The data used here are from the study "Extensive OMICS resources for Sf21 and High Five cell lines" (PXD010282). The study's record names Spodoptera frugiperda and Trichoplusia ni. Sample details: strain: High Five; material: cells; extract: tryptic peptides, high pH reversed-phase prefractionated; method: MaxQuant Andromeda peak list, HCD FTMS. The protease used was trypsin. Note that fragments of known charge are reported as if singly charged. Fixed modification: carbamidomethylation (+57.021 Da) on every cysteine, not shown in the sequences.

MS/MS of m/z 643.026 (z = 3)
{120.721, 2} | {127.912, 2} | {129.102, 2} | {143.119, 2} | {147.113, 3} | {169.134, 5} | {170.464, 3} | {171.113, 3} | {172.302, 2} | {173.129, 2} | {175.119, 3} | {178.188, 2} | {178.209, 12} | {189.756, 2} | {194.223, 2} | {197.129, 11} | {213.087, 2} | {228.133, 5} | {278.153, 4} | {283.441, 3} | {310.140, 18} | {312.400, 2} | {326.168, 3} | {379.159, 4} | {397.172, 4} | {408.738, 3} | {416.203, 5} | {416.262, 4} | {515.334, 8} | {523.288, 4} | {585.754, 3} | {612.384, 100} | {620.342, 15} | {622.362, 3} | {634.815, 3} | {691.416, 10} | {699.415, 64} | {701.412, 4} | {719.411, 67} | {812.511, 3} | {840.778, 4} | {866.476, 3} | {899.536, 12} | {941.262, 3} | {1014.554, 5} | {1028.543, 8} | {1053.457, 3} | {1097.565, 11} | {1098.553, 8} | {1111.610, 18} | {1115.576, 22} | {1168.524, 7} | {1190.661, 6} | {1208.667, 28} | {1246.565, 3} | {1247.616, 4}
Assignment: VPPPSLGAPPDSLSPVQLR
How sure: 99%
Modified residues: none
Molecular formula: C87H143N23O26
Monoisotopic mass: 1926.0575 Da
Explained intensity: 78%
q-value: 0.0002
What each peak is:
{120.721, 2} [none] | {127.912, 2} [none] | {129.102, 2} [none] | {143.119, 2} [int LG-CO] | {147.113, 3} [none] | {169.134, 5} [a2] | {170.464, 3} [none] | {171.113, 3} [int LG] | {172.302, 2} [none] | {173.129, 2} [none] | {175.119, 3} [y1] | {178.188, 2} [none] | {178.209, 12} [none] | {189.756, 2} [none] | {194.223, 2} [none] | {197.129, 11} [b2] | {213.087, 2} [int PD] | {228.133, 5} [int VQ] | {278.153, 4} [none] | {283.441, 3} [none] | {310.140, 18} [int PPD] | {312.400, 2} [none] | {326.168, 3} [none] | {379.159, 4} [none] | {397.172, 4} [int PPDS] | {408.738, 3} [none] | {416.203, 5} [none] | {416.262, 4} [y3] | {515.334, 8} [y4] | {523.288, 4} [int PPSLGA] | {585.754, 3} [none] | {612.384, 100} [y5] | {620.342, 15} [none] | {622.362, 3} [none] | {634.815, 3} [none] | {691.416, 10} [a8] | {699.415, 64} [y6] | {701.412, 4} [none] | {719.411, 67} [b8] | {812.511, 3} [y7] | {840.778, 4} [none] | {866.476, 3} [none] | {899.536, 12} [y8] | {941.262, 3} [none] | {1014.554, 5} [y9] | {1028.543, 8} [b11] | {1053.457, 3} [none] | {1097.565, 11} [b12-H2O] | {1098.553, 8} [none] | {1111.610, 18} [y10] | {1115.576, 22} [b12] | {1168.524, 7} [none] | {1190.661, 6} [y11-H2O] | {1208.667, 28} [y11] | {1246.565, 3} [none] | {1247.616, 4} [none]